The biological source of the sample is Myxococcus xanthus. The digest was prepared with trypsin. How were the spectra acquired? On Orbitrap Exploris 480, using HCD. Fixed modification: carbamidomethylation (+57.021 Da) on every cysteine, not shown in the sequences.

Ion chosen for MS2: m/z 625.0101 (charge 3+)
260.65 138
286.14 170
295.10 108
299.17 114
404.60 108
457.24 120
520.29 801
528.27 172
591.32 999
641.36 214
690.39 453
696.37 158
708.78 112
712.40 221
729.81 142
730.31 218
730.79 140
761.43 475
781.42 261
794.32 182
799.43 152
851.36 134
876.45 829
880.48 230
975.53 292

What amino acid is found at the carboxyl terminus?
Arginine, i.e. R.

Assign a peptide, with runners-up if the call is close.
ALNASALASVVDAVAPTFR, 0.99

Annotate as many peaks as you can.
520.29 y4, 260.65 y4++, 591.32 y5 +A, 690.39 y6 +V, 761.43 y7 +A, 876.45 y8 +D, 975.53 y9 +V, 299.17 b3 +ALN, 457.24 b5 +AS, 528.27 b6 +A, 641.36 b7 +L, 712.40 b8 +A, 799.43 b9 +S, 781.42 b9-H2O, 880.48 b10-H2O, 286.14 VDA internal